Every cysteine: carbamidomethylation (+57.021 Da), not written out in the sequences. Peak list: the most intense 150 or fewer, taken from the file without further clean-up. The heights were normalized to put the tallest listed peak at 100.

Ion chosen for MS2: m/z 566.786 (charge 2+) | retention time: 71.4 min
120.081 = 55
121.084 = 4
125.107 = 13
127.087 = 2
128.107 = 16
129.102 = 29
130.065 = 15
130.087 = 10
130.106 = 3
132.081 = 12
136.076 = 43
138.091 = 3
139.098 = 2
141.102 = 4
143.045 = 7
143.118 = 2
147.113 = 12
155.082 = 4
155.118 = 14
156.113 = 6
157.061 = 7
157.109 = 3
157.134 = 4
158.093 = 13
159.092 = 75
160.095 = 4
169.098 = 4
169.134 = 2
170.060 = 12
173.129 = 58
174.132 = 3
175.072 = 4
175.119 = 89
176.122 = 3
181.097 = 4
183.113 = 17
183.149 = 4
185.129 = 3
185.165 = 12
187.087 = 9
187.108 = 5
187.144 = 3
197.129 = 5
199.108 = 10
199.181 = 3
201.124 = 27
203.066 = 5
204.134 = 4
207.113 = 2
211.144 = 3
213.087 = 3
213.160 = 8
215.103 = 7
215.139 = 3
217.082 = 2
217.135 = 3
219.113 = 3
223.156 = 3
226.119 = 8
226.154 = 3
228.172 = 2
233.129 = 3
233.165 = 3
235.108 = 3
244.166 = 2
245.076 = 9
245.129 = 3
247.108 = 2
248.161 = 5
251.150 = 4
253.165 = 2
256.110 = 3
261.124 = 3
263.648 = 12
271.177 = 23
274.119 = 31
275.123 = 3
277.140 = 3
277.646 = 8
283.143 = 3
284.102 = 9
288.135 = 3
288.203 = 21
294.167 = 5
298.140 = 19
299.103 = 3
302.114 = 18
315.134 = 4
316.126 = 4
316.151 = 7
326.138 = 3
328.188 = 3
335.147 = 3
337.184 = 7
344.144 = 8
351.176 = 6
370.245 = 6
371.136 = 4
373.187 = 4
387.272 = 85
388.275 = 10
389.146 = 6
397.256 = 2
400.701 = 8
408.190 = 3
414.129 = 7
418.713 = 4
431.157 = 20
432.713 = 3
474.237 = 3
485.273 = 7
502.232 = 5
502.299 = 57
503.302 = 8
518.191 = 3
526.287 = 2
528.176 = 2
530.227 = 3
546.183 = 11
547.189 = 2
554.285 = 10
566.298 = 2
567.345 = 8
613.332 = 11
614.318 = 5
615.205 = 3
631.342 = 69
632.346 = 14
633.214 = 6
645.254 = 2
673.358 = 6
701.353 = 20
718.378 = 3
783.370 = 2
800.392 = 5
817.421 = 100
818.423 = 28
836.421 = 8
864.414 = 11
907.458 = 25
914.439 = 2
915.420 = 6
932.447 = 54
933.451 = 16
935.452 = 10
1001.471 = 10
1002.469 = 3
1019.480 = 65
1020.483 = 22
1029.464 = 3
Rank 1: LSDWEDVLR
Confidence in the match: 0.99
Mods: none; Elemental formula: C50H77N13O17; Monoisotopic mass: 1131.5560 Da; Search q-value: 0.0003; Measured neutral mass: 1131.557 Da
Ions assigned: 157.109 = y1-H2O; 158.093 = y1-NH3; 159.092 = imm W; 160.095 = imm W isotope; 173.129 = a2; 174.132 = a2 isotope; 175.072 = SD-CO internal; 175.119 = y1; 176.122 = y1 isotope; 183.113 = b2-H2O; 185.165 = VL-CO internal; 187.108 = DV-CO internal; 201.124 = b2; 203.066 = SD internal; 213.160 = VL internal; 215.103 = DV internal; 217.082 = ED-CO internal; 245.076 = ED internal; 271.177 = y2-NH3; 274.119 = DW-CO internal; 275.123 = DW-CO internal isotope; 288.203 = y2; 298.140 = b3-H2O; 302.114 = DW internal; 316.151 = b3; 326.138 = EDV-H2O internal; 328.188 = DVL internal; 344.144 = EDV internal; 370.245 = y3-NH3; 371.136 = SDW-H2O internal; 387.272 = y3; 388.275 = y3 isotope; 389.146 = SDW internal; 400.701 = y6-NH3++; 431.157 = DWE internal; 474.237 = a4; 485.273 = y4-NH3; 502.232 = b4; 502.299 = y4; 503.302 = y4 isotope; 518.191 = SDWE internal; 530.227 = WEDV internal; 546.183 = DWED internal; 547.189 = DWED internal isotope; 613.332 = y5-H2O; 614.318 = y5-NH3; 631.342 = y5; 632.346 = y5 isotope; 800.392 = y6-NH3; 817.421 = y6; 818.423 = y6 isotope; 914.439 = y7-H2O; 915.420 = y7-NH3; 932.447 = y7; 933.451 = y7 isotope; 1001.471 = y8-H2O; 1002.469 = y8-H2O isotope; 1019.480 = y8; 1020.483 = y8 isotope

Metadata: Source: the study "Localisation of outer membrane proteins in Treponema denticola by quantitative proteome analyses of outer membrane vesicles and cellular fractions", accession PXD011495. Sample source (organism): Treponema denticola ATCC 35405. Conditions of this sample: strain: ATCC 35405. The peptides result from digestion with trypsin. Mass spectrometer Q Exactive, fragmentation HCD.